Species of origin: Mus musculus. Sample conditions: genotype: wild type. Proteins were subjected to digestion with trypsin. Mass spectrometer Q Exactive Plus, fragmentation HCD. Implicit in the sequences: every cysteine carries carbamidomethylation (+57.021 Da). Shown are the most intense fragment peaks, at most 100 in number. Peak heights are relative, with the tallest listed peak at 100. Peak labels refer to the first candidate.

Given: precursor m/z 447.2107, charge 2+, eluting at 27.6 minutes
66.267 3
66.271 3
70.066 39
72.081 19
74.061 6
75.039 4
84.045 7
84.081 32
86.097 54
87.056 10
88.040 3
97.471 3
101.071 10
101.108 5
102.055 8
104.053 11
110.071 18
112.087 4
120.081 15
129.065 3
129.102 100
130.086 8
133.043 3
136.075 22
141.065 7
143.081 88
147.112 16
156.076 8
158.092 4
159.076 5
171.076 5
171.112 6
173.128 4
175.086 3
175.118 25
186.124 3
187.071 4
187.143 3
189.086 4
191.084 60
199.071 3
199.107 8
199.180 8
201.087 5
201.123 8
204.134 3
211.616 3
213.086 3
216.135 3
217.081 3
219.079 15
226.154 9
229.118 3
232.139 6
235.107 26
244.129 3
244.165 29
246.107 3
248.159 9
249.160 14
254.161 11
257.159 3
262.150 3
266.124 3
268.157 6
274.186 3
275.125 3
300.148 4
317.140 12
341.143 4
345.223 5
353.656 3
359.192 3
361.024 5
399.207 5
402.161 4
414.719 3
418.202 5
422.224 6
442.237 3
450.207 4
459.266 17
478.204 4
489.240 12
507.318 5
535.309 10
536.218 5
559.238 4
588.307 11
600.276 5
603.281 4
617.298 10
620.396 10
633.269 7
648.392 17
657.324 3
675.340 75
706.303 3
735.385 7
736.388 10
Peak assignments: [(175.118, "y1 +R"), (274.186, "y2 +V"), (345.223, "y3 +A"), (459.266, "y4 +N"), (588.307, "y5 +E"), (675.340, "y6 +S"), (219.079, "b2 +SM"), (158.092, "y1-NH3"), (257.159, "y2-NH3"), (442.237, "y4-NH3"), (657.324, "y6-H2O"), (191.084, "a2"), (402.161, "SENA internal"), (72.081, "immonium V"), (84.045, "immonium E-H2O"), (87.056, "immonium N"), (102.055, "immonium E"), (104.053, "immonium M"), (112.087, "immonium R-NH3")]
Candidate peptides:
1) SMSENAVR (prob. 99%)
Mods: none | Elemental formula: C34H60N12O14S | Intensity explained: 26% | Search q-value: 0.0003 | Taxon: Mus musculus | Measured neutral mass: 892.407 Da | Stretches of unproven order: S1-M2